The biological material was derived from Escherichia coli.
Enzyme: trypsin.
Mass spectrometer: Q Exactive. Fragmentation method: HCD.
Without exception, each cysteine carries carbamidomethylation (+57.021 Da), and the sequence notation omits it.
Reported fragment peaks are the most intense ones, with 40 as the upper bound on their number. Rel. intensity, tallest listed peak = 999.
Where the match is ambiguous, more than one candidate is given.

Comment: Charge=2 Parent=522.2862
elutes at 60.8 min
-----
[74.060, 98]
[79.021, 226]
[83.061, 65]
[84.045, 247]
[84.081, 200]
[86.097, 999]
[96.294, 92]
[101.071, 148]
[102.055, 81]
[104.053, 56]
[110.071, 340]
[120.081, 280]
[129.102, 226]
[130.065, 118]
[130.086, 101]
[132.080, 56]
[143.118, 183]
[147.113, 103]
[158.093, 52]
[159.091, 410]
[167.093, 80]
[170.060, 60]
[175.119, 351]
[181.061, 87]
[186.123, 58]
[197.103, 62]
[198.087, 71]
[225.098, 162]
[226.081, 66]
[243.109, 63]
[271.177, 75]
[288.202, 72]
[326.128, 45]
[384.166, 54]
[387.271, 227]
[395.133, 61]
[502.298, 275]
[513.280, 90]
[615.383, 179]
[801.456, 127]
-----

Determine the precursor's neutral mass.
1042.558 Da. Working: subtract the proton mass 1.00728 from the m/z, then multiply by 2.

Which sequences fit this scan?
1) QNWLDVIR, probability 99%

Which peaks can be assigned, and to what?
{"Q-NH3 immonium": 84.05, "L/I immonium": 86.10, "a1": 101.07, "y1-NH3": 158.09, "W immonium": 159.09, "y1": 175.12, "b2-H2O": 225.10, "b2-NH3": 226.08, "b2": 243.11, "y2-NH3": 271.18, "y2": 288.20, "y3": 387.27, "y4": 502.30, "parent-H2O^2": 513.28, "y5": 615.38, "y6": 801.46}

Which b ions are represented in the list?
b2.